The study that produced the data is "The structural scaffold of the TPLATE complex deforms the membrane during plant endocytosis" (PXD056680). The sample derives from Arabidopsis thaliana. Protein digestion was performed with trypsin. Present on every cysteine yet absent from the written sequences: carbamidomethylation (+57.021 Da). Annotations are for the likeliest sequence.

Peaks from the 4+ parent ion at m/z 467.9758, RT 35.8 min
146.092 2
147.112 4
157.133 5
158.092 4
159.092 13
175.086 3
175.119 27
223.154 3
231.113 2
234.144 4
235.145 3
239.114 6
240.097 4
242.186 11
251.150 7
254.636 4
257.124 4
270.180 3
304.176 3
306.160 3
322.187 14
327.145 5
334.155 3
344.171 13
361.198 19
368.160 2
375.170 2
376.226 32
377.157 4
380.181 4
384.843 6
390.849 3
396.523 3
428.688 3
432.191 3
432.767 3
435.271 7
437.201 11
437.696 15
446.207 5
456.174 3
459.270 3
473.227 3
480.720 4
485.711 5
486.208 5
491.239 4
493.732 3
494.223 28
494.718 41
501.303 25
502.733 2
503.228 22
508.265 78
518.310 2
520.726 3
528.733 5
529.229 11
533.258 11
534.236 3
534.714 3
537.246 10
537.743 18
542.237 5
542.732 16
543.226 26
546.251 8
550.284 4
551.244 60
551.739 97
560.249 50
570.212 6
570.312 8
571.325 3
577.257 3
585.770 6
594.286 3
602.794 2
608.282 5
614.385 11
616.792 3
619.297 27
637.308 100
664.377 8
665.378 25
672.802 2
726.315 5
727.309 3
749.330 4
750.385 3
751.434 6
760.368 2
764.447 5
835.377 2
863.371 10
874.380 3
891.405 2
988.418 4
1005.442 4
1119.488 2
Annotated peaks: 175.119 (y1 +R); 361.198 (y2 +W); 508.265 (y3 +F); 254.636 (y3++); 637.308 (y4 +E); 750.385 (y5 +I); 257.124 (b2 +QQ); 550.284 (b4 +HR); 891.405 (b7 +PED); 446.207 (b7++); 1005.442 (b8 +N); 503.228 (b8++); 1119.488 (b9 +N); 560.249 (b9++); 616.792 (b10++ +I); 158.092 (y1-NH3); 344.171 (y2-NH3); 491.239 (y3-NH3); 619.297 (y4-H2O); 239.114 (b2-H2O); 240.097 (b2-NH3); 377.157 (b3-NH3); 533.258 (b4-NH3); 380.181 (b6-NH3++); 874.380 (b7-NH3); 437.201 (b7-H2O++); 437.696 (b7-NH3++); 988.418 (b8-NH3); 494.223 (b8-H2O++); 494.718 (b8-NH3++); 551.244 (b9-H2O++); 551.739 (b9-NH3++); 608.282 (b10-NH3++); 672.802 (b11-NH3++); 306.160 (int FW-CO); 334.155 (int FW); 456.174 (int PEDN); 570.212 (int PEDNN); 159.092 (Imm-W)
Proposed peptides:
1. QQHRPEDNNIEFWR - 99%
Mods: none | Formula: C81H117N27O25 | Monoisotopic mass: 1867.8714 Da | Explained intensity: 64%